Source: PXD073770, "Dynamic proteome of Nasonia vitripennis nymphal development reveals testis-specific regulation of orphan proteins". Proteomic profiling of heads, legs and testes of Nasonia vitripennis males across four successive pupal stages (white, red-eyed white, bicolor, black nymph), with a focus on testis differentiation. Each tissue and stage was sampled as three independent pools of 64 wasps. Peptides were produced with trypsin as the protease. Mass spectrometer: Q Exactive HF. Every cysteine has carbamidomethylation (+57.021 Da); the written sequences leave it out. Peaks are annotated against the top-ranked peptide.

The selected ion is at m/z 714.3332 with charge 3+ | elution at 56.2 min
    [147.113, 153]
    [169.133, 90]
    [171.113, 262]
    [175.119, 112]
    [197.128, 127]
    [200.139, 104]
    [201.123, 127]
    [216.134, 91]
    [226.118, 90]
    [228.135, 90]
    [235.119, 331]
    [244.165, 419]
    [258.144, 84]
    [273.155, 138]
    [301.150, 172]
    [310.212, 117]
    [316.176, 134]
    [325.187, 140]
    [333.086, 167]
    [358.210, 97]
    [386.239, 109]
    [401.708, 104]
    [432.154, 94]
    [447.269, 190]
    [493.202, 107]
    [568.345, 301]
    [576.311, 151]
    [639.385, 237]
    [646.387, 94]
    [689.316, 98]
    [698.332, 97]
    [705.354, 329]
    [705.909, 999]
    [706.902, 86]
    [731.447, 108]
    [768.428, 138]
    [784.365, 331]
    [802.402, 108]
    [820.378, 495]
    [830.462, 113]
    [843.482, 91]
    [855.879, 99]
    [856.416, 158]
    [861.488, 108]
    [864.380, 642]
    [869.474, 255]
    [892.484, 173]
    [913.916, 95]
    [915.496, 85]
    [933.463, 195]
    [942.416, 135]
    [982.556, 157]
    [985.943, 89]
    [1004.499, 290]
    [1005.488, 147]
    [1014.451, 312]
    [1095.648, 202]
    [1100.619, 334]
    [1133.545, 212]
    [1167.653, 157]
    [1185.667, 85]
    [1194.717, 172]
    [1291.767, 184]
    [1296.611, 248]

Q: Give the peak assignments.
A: [(147.113, "y1"), (447.269, "y4"), (576.311, "y5"), (705.354, "y6"), (820.378, "y7"), (933.463, "y8"), (1004.499, "y9"), (1133.545, "y10"), (1296.611, "y11"), (784.365, "y14(2+)"), (864.380, "y15(2+)"), (913.916, "y16(2+)"), (942.416, "y17(2+)"), (985.943, "y18(2+)"), (1014.451, "y19(2+)"), (171.113, "b2"), (258.144, "b3"), (301.150, "int GSGV"), (333.086, "int CGD"), (432.154, "int VCGD")]

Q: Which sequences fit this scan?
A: IGSGVCGDVYEAIDEEGSRK
Certainty: firm

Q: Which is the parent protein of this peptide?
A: non-specific serine/threonine protein kinase (A0A7M7LTR7), residues 81 to 100; number of other genes with the same peptide: 4.

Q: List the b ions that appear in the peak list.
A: b2 and b3.

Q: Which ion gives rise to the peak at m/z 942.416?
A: The signal at m/z 942.416 is annotated y17(2+): the last 17 residues (GVCGDVYEAIDEEGSRK), charge 2+.